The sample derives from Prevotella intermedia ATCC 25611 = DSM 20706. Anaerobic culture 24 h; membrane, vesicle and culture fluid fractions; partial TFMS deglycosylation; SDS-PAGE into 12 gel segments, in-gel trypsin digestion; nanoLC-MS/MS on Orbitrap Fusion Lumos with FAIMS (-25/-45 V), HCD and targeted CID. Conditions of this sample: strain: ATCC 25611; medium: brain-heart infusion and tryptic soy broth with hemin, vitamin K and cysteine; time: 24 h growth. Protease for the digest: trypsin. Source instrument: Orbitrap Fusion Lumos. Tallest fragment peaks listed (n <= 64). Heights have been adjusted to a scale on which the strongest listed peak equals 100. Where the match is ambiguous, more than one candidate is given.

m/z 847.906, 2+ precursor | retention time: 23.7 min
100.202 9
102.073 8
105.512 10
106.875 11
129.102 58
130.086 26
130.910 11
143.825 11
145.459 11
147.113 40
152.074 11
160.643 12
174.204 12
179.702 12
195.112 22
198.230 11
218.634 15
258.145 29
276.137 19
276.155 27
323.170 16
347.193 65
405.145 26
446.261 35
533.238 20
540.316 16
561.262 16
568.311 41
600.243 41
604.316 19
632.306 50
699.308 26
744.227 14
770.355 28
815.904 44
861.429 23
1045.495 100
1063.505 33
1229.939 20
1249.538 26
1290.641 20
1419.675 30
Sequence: KM[Oxidation]EGAVW[Oxidation]TNAEVAEK
P(correct): 90%
PTMs: oxidation on M2 and oxidation on W7 | Molecular formula: C72H115N19O26S | Calculated mass: 1693.7981 Da | Observed mass: 1693.797 Da | Stretches of unproven order: K1-M2, G4-A5, T8-E11
Assignments:
mz,ion
129.102,y1-H2O
130.086,y1-NH3
147.113,y1
258.145,y2-H2O
276.137,b2
276.155,y2
347.193,y3
405.145,internal M[Oxidation]EGA
446.261,y4
533.238,b5
568.311,b6-CH4SO
604.316,a6
632.306,b6
815.904,p-CH4SO++
861.429,y8
1045.495,y9-H2O
1063.505,y9
1290.641,y12